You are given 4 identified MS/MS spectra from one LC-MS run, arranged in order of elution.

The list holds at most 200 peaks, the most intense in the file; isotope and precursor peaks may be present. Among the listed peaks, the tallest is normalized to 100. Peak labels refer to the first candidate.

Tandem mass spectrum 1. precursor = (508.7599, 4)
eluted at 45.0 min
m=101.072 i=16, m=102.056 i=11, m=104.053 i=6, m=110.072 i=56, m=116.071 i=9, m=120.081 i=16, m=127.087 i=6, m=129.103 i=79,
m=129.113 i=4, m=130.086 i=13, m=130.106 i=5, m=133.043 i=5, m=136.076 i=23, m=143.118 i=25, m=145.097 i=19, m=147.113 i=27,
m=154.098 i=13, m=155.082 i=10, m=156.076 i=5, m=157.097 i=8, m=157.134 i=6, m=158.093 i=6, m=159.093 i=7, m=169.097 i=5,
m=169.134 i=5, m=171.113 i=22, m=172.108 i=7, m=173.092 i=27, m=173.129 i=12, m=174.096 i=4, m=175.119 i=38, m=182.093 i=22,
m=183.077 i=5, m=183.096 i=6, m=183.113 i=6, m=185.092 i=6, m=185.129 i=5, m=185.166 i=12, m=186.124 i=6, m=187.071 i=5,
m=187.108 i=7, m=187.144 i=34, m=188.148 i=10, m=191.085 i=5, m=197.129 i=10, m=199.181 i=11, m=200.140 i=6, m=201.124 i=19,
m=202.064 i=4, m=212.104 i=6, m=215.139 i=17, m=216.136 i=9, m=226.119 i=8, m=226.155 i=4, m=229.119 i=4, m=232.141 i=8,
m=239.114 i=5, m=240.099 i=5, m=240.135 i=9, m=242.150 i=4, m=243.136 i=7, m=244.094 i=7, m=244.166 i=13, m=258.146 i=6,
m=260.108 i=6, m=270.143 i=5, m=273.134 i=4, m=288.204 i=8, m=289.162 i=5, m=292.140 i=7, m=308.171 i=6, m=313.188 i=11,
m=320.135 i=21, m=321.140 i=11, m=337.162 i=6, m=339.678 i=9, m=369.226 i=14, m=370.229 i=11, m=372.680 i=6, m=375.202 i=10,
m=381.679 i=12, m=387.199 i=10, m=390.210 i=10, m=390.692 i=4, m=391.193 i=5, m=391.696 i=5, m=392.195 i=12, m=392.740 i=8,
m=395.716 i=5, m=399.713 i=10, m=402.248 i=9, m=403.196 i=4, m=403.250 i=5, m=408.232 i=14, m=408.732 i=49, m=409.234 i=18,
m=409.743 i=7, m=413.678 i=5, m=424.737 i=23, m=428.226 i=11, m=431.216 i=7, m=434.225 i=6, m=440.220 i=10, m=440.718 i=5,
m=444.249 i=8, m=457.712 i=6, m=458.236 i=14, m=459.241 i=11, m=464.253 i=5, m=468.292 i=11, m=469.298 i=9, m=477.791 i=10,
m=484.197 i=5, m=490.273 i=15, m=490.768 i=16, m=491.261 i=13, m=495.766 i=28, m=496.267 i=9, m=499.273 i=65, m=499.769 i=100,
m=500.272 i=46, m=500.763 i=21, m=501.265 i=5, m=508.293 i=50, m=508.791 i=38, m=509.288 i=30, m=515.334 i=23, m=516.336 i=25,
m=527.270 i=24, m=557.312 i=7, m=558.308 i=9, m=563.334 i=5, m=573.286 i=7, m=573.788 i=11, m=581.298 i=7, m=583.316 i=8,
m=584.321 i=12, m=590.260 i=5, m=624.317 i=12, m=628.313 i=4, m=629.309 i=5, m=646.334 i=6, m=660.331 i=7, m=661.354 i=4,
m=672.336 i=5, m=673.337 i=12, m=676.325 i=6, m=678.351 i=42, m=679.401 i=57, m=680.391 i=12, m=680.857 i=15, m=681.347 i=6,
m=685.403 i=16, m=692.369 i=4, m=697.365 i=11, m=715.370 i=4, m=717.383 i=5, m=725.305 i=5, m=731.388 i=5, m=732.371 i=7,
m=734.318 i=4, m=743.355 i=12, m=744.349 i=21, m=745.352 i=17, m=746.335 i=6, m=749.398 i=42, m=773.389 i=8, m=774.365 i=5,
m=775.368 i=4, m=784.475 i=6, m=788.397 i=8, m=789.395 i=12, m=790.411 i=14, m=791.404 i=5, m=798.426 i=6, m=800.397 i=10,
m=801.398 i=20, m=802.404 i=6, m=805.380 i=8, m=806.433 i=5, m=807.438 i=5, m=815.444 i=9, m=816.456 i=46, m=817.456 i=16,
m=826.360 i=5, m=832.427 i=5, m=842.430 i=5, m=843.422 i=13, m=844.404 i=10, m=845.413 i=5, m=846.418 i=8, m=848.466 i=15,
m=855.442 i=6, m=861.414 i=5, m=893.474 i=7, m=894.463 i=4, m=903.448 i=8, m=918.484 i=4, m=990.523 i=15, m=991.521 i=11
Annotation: 147.113 is y1; 434.225 is y4; 581.298 is y5; 678.351 is y6; 339.678 is y6(2+); 806.433 is y7; 893.474 is y8; 990.523 is y9; 495.766 is y9(2+); 320.135 is b3; 843.422 is b16(2+); 629.309 is b18(3+); 129.103 is y1-H2O; 130.086 is y1-NH3; 258.146 is y2-H2O; 660.331 is y6-H2O; 155.082 is b2-CH4SO; 725.305 is b7-H2O; 826.360 is b8-H2O; 413.678 is b8-H2O(2+); 791.404 is b15-NH3(2+); 191.085 is a2; 101.072 is imm. Q; 102.056 is imm. E; 104.053 is imm. M; 110.072 is imm. H; 120.081 is imm. F; 130.106 is y1-H2O 13C; 496.267 is y9(2+) 13C; 807.438 is y7 13C; 991.521 is y9 13C
Interpretation: M(+15.99)ATHTQGTVVPSKPFSAEK - 90%

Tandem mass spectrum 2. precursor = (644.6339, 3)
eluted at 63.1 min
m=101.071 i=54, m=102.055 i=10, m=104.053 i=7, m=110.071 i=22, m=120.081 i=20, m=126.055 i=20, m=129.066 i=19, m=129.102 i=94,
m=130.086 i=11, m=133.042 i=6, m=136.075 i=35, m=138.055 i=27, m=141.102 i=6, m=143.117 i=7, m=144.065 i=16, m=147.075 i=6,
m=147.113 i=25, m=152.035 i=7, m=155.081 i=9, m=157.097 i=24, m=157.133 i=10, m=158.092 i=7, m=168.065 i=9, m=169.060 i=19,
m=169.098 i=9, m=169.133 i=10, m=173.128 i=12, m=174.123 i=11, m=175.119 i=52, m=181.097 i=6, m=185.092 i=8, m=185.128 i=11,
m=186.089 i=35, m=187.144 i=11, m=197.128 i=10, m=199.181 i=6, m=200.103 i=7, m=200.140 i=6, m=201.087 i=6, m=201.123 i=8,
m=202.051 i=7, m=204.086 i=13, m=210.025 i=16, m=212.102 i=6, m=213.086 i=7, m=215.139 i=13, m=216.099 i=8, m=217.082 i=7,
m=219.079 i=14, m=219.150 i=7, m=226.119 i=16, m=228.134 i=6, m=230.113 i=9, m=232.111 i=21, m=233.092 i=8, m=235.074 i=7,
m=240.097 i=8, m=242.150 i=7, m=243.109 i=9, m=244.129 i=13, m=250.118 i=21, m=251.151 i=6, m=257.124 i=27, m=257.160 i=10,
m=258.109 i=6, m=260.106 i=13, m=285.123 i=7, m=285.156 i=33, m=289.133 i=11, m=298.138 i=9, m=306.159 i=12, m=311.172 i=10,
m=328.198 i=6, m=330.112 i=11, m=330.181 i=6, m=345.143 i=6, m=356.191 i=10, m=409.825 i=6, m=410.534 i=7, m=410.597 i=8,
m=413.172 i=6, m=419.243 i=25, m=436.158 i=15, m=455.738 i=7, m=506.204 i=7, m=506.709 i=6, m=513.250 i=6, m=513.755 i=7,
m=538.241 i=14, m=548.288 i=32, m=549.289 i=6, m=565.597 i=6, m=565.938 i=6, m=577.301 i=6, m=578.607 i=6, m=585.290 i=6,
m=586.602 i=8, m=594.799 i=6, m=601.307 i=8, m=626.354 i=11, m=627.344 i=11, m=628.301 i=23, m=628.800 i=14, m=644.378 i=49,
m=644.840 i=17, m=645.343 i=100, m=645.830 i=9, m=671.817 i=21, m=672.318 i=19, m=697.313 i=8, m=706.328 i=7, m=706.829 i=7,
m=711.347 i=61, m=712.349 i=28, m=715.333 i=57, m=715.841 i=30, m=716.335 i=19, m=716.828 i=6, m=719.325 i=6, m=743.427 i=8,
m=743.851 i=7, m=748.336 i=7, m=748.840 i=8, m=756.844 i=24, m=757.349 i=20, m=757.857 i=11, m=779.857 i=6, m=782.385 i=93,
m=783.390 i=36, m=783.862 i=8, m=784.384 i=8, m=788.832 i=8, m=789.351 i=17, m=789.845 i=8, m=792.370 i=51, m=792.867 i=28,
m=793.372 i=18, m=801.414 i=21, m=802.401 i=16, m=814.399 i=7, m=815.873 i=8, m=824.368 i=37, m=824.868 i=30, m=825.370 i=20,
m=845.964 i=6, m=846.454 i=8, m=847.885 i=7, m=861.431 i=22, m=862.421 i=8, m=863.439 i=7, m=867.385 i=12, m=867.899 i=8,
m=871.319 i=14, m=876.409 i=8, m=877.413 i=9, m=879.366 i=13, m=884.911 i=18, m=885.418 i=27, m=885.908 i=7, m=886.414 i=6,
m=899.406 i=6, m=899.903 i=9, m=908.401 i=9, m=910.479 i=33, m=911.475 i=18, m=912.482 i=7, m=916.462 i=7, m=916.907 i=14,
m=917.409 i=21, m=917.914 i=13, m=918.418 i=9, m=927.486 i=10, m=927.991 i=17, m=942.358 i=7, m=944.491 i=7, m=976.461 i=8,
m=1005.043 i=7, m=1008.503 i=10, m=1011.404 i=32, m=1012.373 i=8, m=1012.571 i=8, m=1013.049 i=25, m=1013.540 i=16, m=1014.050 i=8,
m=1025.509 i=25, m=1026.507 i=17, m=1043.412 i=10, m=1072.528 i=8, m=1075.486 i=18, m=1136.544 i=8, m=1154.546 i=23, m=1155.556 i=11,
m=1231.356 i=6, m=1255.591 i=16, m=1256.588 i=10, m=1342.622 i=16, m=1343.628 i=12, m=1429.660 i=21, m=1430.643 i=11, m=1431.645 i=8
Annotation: 175.119 is y1; 306.159 is y2; 419.243 is y3; 548.288 is y4; 711.347 is y5; 782.385 is y6; 910.479 is y7; 455.738 is y7(2+); 1025.509 is y8; 1154.546 is y9; 1255.591 is y10; 628.301 is y10(2+); 1342.622 is y11; 671.817 is y11(2+); 1429.660 is y12; 715.333 is y12(2+); 824.368 is y14(2+); 916.907 is y16(2+); 157.097 is b2; 285.156 is b3; 356.191 is b4; 158.092 is y1-NH3; 289.133 is y2-NH3; 1136.544 is y9-H2O; 706.328 is y12-H2O(2+); 792.370 is y14-CH4SO(2+); 884.911 is y16-CH4SO(2+); 908.401 is y16-NH3(2+); 129.102 is a2; 257.160 is a3; 328.198 is a4; 200.103 is QA internal; 200.140 is KA internal; 219.079 is AM(+15.99) internal; 235.074 is M(+15.99)S internal; 244.129 is DK internal; 257.124 is GQA internal; 101.071 is imm. Q; 102.055 is imm. E; 104.053 is imm. M; 136.075 is imm. Y; 549.289 is y4 13C; 628.800 is y10(2+) 13C; 672.318 is y11(2+) 13C; 706.829 is y12-H2O(2+) 13C; 712.349 is y5 13C; 783.390 is y6 13C; 792.867 is y14-CH4SO(2+) 13C; 793.372 is y14-CH4SO(2+) 13C2; 824.868 is y14(2+) 13C; 825.370 is y14(2+) 13C2; 885.418 is y16-CH4SO(2+) 13C; 911.475 is y7 13C; 912.482 is y7 13C2; 917.409 is y16(2+) 13C; 917.914 is y16(2+) 13C2; 918.418 is y16(2+) 13C3; 1026.507 is y8 13C; 1155.556 is y9 13C; 1256.588 is y10 13C; 1343.628 is y11 13C
Interpretation: VGQAM(+15.99)SSTEDKAYEIMR - 99%

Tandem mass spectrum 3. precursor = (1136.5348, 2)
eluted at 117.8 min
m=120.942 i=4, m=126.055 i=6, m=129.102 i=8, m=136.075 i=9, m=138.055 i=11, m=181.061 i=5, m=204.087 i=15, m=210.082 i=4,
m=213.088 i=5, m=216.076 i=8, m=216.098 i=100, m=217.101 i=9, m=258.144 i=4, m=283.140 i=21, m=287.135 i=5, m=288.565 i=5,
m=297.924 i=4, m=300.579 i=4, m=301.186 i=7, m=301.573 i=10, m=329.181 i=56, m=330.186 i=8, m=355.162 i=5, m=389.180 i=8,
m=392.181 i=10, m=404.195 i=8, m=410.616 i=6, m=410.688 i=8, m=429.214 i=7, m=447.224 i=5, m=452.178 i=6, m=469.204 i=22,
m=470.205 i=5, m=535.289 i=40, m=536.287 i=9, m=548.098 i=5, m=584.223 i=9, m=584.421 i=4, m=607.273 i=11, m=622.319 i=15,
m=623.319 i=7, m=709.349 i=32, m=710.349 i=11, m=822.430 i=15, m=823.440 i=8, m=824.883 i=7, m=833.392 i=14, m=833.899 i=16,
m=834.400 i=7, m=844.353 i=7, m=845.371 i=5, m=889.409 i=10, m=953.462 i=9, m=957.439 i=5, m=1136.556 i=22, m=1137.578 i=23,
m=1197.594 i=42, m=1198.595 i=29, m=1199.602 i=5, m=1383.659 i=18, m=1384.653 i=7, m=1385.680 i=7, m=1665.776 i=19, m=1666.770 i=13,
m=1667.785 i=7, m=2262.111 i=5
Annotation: 535.289 is y4; 622.319 is y5; 709.349 is y6; 822.430 is y7; 953.462 is y8; 1197.594 is y10; 1383.659 is y12; 1665.776 is y15; 833.392 is y15(2+); 216.098 is b2; 329.181 is b3; 607.273 is b5; 889.409 is b8; 129.102 is y1-H2O; 258.144 is y2-NH3; 824.883 is y15-NH3(2+); 301.186 is a3; 213.088 is DP internal; 283.140 is PGQ internal; 389.180 is PYQ internal; 392.181 is LYD internal; 469.204 is PGQGE internal; 136.075 is imm. Y; 217.101 is b2 13C; 330.186 is b3 13C; 470.205 is PGQGE internal 13C; 536.287 is y4 13C; 623.319 is y5 13C; 710.349 is y6 13C; 823.440 is y7 13C; 833.899 is y15(2+) 13C; 834.400 is y15(2+) 13C2; 1198.595 is y10 13C; 1199.602 is y10 13C2; 1384.653 is y12 13C; 1666.770 is y15 13C; 1667.785 is y15 13C2
Interpretation: TNLYDPGQGEPFMISSPYQK - 99%

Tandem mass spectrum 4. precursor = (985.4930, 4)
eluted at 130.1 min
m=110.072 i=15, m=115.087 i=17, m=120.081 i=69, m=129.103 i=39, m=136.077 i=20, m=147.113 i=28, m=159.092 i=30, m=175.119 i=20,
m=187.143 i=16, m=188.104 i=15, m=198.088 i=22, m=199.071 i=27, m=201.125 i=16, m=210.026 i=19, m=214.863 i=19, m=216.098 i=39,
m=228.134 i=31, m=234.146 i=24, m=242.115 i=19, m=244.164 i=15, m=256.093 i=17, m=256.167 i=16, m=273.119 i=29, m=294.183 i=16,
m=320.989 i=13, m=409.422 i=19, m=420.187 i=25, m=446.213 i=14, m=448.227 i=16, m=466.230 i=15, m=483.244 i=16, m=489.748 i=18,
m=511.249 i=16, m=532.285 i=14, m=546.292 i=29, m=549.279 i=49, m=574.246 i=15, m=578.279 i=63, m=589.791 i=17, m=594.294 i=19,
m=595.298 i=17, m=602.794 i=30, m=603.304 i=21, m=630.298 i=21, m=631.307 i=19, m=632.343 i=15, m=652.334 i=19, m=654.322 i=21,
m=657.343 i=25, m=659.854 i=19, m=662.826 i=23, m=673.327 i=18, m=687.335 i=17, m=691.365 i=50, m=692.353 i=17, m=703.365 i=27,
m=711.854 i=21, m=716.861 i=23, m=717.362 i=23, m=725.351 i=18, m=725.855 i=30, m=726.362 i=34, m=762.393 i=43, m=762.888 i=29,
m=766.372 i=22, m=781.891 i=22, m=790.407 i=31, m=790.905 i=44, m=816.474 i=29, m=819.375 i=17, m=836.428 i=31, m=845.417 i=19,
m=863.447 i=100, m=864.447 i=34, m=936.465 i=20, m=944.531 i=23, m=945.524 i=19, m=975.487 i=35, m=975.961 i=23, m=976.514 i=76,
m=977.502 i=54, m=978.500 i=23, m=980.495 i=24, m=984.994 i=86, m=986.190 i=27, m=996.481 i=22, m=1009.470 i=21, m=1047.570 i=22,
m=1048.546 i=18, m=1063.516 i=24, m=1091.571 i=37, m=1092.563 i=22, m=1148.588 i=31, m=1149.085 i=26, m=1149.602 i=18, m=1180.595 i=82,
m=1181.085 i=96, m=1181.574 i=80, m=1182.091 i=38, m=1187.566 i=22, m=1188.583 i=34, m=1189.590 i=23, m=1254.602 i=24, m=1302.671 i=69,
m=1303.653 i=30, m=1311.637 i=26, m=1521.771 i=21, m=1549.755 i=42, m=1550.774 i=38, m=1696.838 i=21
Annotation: 147.113 is y1; 234.146 is y2; 578.279 is y5; 691.365 is y6; 762.393 is y7; 863.447 is y8; 1047.570 is y10; 1180.595 is y22(2+); 836.428 is y23(3+); 256.167 is b3; 816.474 is b8; 944.531 is b9; 1091.571 is b10; 546.292 is b10(2+); 659.854 is b12(2+); 790.407 is b14(2+); 129.103 is y1-H2O; 1696.838 is y16-H2O; 1148.588 is y22-CH4SO(2+); 781.891 is b14-NH3(2+); 115.087 is a2; 549.279 is PSNLH internal; 110.072 is imm. H; 120.081 is imm. F; 790.905 is b14(2+) 13C; 864.447 is y8 13C; 1149.085 is y22-CH4SO(2+) 13C
Interpretation: AAIPNHVIQM(+15.99)LNNFPSNLHPM(+15.99)SQFSAAITALNTESK - 90%

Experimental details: The sample was sourced from Dreissena rostriformis bugensis. Sample conditions: material: digestive gland. Proteins were proteolysed with trypsin. The instrument was Q Exactive HF-X.